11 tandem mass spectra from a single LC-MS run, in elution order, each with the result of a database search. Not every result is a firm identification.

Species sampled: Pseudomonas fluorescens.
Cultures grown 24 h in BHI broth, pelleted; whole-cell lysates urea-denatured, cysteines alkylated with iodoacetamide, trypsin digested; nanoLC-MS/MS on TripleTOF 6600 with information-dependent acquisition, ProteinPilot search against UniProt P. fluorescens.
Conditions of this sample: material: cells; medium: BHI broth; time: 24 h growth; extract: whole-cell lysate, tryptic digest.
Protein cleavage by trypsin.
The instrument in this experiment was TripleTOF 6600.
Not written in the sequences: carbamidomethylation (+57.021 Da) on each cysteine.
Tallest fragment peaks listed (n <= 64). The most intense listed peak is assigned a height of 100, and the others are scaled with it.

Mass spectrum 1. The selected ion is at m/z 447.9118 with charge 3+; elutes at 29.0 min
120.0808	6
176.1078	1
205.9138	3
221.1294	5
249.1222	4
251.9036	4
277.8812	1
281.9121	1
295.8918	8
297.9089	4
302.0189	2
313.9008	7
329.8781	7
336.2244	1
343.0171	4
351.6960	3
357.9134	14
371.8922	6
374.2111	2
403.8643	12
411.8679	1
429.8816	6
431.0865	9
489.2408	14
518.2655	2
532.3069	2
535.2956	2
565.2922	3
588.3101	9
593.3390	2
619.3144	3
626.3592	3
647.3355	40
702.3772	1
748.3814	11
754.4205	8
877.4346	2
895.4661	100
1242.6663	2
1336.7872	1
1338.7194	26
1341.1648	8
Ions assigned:
374.2111: y3 +AQR
489.2408: y4 +D
588.3101: y5 +V
565.2922: y9 2+
1242.6663: y10 +L
626.3592: b5
754.4205: b6 +Q
Best match: VLREQQVDAQR (confidence 90%)
Formula: C55H96N20O19 | Calculated mass: 1340.7161 Da | Error: -1.9 ppm | Residues the ladder does not order: R3-Q5, A9-R11

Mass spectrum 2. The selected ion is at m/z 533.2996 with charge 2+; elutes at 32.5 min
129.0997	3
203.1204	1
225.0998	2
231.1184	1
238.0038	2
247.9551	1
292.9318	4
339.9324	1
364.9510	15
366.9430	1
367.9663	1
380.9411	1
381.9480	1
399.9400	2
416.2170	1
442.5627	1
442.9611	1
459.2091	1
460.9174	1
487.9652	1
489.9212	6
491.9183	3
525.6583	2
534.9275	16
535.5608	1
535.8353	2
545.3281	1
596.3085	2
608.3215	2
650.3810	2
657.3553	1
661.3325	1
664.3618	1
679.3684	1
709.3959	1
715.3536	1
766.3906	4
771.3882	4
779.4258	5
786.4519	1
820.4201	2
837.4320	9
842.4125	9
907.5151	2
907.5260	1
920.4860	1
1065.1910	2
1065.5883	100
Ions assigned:
650.3810: y6
779.4258: y7 +E
907.5260: y8 +K
416.2170: b4
657.3553: b7 +AVA
820.4201: b8 +Y
1065.5883: precursor
Best match: SAKEAVAYVK (confidence 90%)
Formula: C48H80N12O15 | Calculated mass: 1064.5866 Da | Error: -1.8 ppm | Residues the ladder does not order: S1-A2, A5-A7, V9-K10

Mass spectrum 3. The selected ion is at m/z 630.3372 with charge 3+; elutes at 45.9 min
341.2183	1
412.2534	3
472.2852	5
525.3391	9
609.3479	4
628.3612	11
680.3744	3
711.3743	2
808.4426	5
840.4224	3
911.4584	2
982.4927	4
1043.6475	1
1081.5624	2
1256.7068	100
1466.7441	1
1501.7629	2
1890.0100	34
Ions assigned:
472.2852: y4
609.3479: y5 +H
680.3744: y6 +A
808.4426: y7 +Q
711.3743: b7
840.4224: b8 +E
911.4584: b9 +A
982.4927: b10 +A
1081.5624: b11 +V
Best match: AVRSPAEEAAVQAHPSIR (confidence 90%)
Formula: C80H133N27O26 | Calculated mass: 1887.9915 Da | Error: -0.9 ppm | Residues the ladder does not order: A1-E7, P15-R18

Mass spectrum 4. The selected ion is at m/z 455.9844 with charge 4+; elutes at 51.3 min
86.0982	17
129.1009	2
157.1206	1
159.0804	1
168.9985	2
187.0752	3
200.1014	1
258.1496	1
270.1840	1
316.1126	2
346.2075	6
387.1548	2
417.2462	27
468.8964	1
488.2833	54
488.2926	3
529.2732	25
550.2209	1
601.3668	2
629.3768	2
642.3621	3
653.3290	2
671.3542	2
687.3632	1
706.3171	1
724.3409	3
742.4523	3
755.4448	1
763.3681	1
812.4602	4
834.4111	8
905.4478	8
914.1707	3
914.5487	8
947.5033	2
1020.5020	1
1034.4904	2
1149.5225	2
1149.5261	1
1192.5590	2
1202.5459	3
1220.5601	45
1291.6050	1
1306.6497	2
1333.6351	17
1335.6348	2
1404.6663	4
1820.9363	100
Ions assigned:
346.2075: y3 +AQK
417.2462: y4 +A
488.2833: y5 +A
601.3668: y6 +L
316.1126: b3 +ADE
387.1548: b4 +A
550.2209: b5 +Y
706.3171: b6 +R
834.4111: b7 +K
905.4478: b8 +A
1149.5225: b10 +DE
1220.5601: b11 +A
1333.6351: b12 +L
1404.6663: b13 +A
468.8964: b13 3+
129.1009: y1-H2O
258.1496: y2-NH3
1202.5459: b11-H2O
1192.5590: a11
200.1014: internal AQ
86.0982: immonium L/I
Best match: ADEAYRKADEALAAAQK (confidence 99%)
Formula: C77H125N23O28 | Calculated mass: 1819.9064 Da | Error: +1.1 ppm | Residues the ladder does not order: A1-E3, D9-E10, A15-K17

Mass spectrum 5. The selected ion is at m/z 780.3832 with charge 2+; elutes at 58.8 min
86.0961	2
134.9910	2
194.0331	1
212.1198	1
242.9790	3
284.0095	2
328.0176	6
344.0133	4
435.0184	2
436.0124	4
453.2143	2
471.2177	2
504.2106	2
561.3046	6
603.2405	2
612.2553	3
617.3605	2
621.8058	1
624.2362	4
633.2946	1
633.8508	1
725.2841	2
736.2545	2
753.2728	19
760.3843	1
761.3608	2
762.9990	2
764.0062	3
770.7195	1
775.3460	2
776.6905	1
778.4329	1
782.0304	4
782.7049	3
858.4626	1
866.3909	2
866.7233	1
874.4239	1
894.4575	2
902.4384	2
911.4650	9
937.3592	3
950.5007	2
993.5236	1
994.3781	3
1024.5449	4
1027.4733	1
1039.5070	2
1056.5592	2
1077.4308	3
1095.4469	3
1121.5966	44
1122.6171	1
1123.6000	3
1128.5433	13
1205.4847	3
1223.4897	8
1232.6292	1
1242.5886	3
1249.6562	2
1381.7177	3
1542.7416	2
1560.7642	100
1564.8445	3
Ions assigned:
504.2106: y4
1128.5433: y9
1242.5886: y10 +N
1056.5592: b9
633.8508: b11 2+ +PL
1381.7177: b12 +D
1249.6562: b11-NH3
86.0961: immonium L/I
Best match: FGINPEKRNPLDC (confidence 90%)
Formula: C67H106N20O21S | Calculated mass: 1558.7562 Da | Error: -2.8 ppm | Residues the ladder does not order: F1-I3, P5-N9, P10-L11

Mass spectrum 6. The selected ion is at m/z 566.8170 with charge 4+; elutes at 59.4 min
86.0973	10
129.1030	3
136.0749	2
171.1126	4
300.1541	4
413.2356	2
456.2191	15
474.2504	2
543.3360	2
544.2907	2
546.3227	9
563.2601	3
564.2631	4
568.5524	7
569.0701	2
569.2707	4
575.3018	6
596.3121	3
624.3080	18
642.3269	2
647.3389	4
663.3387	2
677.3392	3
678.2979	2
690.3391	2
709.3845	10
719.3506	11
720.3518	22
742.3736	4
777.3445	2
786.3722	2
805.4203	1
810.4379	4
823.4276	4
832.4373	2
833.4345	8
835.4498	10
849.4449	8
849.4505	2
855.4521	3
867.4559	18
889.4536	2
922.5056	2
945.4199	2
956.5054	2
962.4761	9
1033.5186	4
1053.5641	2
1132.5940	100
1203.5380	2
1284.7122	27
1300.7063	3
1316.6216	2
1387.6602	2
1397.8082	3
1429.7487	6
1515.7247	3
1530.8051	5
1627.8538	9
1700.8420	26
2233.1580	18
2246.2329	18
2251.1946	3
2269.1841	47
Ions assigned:
546.3227: y5
709.3845: y6 +Y
810.4379: y7 +T
867.4559: y8 +G
1284.7122: b13
1397.8082: b14 +I
129.1030: y1-H2O
849.4449: y8-H2O
413.2356: b4-NH3
86.0973: immonium L/I
136.0749: immonium Y
Best match: TKTVITSDKAPAAIGTYSQAIK (confidence 60%); none of these (confidence 40%)

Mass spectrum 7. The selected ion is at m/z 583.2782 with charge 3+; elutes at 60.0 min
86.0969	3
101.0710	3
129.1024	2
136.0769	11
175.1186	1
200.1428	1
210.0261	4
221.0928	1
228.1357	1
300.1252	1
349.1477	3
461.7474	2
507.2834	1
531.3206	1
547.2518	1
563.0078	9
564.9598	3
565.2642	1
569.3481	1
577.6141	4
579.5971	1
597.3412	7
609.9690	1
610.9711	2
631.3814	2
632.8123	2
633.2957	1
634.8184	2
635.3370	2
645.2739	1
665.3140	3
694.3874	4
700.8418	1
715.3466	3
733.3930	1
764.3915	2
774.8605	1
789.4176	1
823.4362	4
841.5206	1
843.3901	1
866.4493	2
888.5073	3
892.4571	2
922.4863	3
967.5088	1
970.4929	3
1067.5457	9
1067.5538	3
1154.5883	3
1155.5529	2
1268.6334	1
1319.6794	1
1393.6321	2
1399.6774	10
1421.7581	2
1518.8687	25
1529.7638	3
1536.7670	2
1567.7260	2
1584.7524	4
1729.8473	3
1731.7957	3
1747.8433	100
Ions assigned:
175.1186: y1 +R
531.3206: y4 +EKV
694.3874: y5 +Y
823.4362: y6 +E
970.4929: y7 +F
1067.5538: y8 +P
1154.5883: y9 +S
1268.6334: y10 +N
634.8184: y10 2+
1399.6774: y11 +M
1584.7524: y13 +GQ
221.0928: b2 +YG
349.1477: b3 +Q
1567.7260: y13-NH3
101.0710: immonium Q
136.0769: immonium Y
Best match: YGQMNSPFEYEKVR (confidence 99%)
Formula: C78H114N20O24S | Calculated mass: 1746.8036 Da | Error: +5.3 ppm | Residues the ladder does not order: E11-V13

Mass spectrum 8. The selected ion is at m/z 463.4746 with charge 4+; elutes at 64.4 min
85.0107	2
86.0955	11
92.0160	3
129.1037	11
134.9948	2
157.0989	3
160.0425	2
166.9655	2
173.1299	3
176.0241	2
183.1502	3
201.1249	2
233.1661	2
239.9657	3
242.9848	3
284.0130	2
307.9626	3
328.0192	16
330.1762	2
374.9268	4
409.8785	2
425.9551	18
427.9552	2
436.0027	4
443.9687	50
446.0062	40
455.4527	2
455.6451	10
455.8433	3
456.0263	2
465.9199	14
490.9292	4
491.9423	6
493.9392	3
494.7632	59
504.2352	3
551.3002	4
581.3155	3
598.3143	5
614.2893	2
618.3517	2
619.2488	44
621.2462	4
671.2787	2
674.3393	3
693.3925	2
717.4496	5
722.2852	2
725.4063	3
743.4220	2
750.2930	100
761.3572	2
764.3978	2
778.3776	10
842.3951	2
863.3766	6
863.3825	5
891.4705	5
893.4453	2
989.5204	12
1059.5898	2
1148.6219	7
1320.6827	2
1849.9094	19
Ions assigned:
618.3517: y5
778.3776: y6 +C
891.4705: y7 +I
494.7632: y8 2+ +P
330.1762: y8 3+
551.3002: y9 2+ +L
674.3393: y11 2+ +DM
619.2488: b5
750.2930: b6 +M
863.3766: b7 +L
129.1037: y1-H2O
761.3572: y6-NH3
86.0955: immonium L/I
Best match: MRTDDMLPICDKLDK (confidence 99%)
Formula: C76H131N21O26S3 | Calculated mass: 1849.8736 Da | Error: -2.3 ppm | Residues the ladder does not order: M1-D4, D11-K15

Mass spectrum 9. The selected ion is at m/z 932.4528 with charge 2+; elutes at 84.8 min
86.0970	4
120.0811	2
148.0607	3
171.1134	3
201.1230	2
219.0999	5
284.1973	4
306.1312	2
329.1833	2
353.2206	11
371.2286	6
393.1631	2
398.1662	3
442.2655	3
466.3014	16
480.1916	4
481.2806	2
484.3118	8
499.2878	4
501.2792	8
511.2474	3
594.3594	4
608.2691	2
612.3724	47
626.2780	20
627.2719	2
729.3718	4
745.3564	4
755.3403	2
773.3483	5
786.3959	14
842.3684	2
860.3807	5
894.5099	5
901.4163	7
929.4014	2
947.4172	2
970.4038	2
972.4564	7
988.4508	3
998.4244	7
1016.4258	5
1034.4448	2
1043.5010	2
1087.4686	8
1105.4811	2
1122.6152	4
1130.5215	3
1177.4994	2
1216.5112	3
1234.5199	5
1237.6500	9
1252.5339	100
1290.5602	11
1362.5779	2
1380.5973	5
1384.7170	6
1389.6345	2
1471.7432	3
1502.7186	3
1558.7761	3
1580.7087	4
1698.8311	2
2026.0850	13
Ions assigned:
148.0607: y1 +E
219.0999: y2 +A
306.1312: y3 +S
393.1631: y4 +S
480.1916: y5 +S
627.2719: y6 +F
970.4038: y9 +DLD
1252.5339: y12 +PGQ
1380.5973: y13 +Q
1580.7087: y15 +SL
171.1134: b2 +AV
284.1973: b3 +I
371.2286: b4 +S
484.3118: b5 +L
612.3724: b6 +Q
894.5099: b9 +PGQ
1122.6152: b11 +DL
1237.6500: b12 +D
1384.7170: b13 +F
1471.7432: b14 +S
1558.7761: b15 +S
1234.5199: y12-H2O
1362.5779: y13-H2O
353.2206: b4-H2O
466.3014: b5-H2O
594.3594: b6-H2O
1698.8311: b17-H2O
201.1230: internal IS
329.1833: internal SLQ
398.1662: internal PGQD
442.2655: internal ISLQ
626.2780: internal PGQDLD
86.0970: immonium L/I
120.0811: immonium F
Best match: AVISLQPGQDLDFSSSAE (confidence 98%)
Formula: C80H126N20O31 | Calculated mass: 1862.8898 Da | Error: +0.7 ppm | Residues the ladder does not order: A1-V2, P7-Q9, D10-L11

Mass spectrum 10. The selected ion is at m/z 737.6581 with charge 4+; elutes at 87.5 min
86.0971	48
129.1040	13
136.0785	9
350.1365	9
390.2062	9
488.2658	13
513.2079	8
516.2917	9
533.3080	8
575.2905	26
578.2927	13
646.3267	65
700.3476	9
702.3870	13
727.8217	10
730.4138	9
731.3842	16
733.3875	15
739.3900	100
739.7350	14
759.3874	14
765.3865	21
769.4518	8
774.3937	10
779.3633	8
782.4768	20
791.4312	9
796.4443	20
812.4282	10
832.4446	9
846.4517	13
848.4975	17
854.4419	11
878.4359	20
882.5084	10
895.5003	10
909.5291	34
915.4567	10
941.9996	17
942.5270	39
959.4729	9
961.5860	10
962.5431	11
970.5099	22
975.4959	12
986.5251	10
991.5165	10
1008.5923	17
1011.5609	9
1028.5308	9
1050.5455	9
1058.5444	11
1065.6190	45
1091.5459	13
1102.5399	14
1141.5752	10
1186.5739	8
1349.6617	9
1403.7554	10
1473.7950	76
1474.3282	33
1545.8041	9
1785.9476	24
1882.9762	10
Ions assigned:
390.2062: y3 +TNR
575.2905: y5 +NA
646.3267: y6 +A
846.4517: y8 +SI
975.4959: y9 +E
1785.9476: y18
1882.9762: y19 +P
941.9996: y19 2+
970.5099: y20 2+ +G
796.4443: b7
909.5291: b8 +L
1008.5923: b9 +V
1065.6190: b10 +G
533.3080: b10 2+
730.4138: b22 3+
1028.5308: y10-H2O
1141.5752: y11-H2O
86.0971: immonium L/I
Best match: IRGPVLCLVGPPGVGKTSLAESIANATNR (confidence 90%)
Formula: C127H219N39O39S | Calculated mass: 2946.6073 Da | Error: -1.4 ppm | Residues the ladder does not order: I1-C7, P12-A20, N25-A26, T27-R29

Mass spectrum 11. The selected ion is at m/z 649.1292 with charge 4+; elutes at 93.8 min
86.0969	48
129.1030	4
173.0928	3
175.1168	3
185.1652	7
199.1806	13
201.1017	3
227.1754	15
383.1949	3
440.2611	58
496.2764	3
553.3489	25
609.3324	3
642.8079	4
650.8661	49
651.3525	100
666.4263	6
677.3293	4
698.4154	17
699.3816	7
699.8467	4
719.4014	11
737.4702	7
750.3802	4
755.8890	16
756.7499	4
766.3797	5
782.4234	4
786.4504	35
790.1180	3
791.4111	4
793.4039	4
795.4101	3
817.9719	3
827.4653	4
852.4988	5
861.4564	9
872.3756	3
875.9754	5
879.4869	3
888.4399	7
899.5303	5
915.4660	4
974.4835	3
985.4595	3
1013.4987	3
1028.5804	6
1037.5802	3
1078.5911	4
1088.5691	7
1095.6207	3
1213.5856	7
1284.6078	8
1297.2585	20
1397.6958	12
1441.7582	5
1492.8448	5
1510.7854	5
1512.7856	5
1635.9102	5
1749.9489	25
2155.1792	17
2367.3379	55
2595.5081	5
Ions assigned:
175.1168: y1 +R
698.4154: y6
2155.1792: y19
756.7499: y20 3+ +I
2367.3379: y21 +V
827.4653: y22 3+ +L
227.1754: b2 +IL
899.5303: b9
1749.9489: b16-H2O
875.9754: b16-NH3 2+
199.1806: a2
86.0969: immonium L/I
Best match: ILVITSNTGIERDELLKPLEALR (confidence 90%)
Formula: C115H201N31O36 | Calculated mass: 2592.4851 Da | Error: +1.0 ppm | Residues the ladder does not order: T5-G9, I10-K17, P18-L22